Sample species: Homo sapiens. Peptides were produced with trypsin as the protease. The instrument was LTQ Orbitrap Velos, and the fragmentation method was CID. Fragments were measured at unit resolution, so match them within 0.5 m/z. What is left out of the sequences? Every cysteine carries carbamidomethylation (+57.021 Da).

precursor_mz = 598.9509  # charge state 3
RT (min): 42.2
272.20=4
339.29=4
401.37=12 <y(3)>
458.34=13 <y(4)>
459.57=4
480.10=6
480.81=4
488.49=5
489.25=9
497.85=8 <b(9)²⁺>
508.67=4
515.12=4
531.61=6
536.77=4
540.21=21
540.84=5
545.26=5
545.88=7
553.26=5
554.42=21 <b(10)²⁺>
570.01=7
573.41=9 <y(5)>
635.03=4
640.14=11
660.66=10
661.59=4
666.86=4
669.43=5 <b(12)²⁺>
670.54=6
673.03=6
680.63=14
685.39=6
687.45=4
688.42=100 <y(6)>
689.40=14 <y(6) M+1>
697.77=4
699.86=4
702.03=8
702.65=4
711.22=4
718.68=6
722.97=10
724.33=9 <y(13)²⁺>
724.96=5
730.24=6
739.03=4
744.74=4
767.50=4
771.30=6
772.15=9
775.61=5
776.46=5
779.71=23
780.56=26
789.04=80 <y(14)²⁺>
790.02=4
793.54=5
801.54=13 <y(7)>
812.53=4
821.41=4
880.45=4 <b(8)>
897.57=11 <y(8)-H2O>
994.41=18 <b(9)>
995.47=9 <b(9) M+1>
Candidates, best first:
- SMEDKGMTNIN[Deamidated]DGLLR - 95%
Modified residues: deamidation on N11
Chemical formula: C72H123N21O28S2
Calculated mass: 1793.8288 Da
Precursor mass error: +1.2 ppm
Explained intensity: 50%
Bonds covered: 8 of 15
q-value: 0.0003
Source protein: Inter-alpha-trypsin inhibitor heavy chain H3 (ITIH3, Q06033)
Position in protein: 353-368
Species: Homo sapiens
Observed mass: 1793.831 Da
Order taken from the database: S1-M2, D4-T8, L14-R16